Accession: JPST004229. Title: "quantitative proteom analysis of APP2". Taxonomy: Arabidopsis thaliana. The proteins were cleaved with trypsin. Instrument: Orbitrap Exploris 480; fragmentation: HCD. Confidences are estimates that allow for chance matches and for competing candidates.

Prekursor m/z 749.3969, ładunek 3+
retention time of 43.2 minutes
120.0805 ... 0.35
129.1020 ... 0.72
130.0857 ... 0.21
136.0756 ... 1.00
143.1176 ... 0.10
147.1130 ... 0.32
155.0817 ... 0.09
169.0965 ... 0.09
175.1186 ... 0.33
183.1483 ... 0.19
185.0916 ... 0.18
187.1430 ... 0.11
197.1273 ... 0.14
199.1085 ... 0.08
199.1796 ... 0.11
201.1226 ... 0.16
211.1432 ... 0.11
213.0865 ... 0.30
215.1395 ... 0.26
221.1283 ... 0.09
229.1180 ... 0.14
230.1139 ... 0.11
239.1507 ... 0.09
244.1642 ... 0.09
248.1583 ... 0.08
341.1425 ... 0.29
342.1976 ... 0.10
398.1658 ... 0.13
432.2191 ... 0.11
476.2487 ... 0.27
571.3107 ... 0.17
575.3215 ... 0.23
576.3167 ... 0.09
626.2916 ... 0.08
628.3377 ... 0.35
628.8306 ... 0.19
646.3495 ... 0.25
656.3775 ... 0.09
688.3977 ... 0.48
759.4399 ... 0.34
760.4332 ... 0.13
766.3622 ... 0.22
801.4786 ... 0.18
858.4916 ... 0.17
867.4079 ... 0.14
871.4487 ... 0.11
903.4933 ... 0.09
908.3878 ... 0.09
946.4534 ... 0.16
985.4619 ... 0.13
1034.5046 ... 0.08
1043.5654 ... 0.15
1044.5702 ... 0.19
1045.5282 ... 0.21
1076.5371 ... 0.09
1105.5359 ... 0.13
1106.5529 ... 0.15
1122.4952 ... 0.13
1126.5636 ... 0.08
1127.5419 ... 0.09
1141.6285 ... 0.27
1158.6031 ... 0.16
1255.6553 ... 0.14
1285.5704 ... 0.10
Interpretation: LKEENGLSYAPDQILVSNGAK (90%)
PTMs: none
Molecular formula: C98H160N26O34
Calculated mass: 2245.1590 Da
Precursor mass error: +4.4 ppm
Cleavages seen: 9 of 20
Order not fixed by the main ion series: L1-S8, D12-Q13, S17-A20
Assigned peaks: 147.1130 y1+, 476.2487 y5+, 575.3215 y6+, 688.3977 y7+, 801.4786 y8+, 1044.5702 y10+, 1141.6285 y11+, 571.3107 y11++, 871.4487 b8+, 1034.5046 b9+, 1105.5359 b10+, 129.1020 y1-H2O+, 130.0857 y1-NH3+, 201.1226 y2-NH3+, 230.1139 y5-NH3++, 341.1425 internal PDQ, 136.0756 immonium Y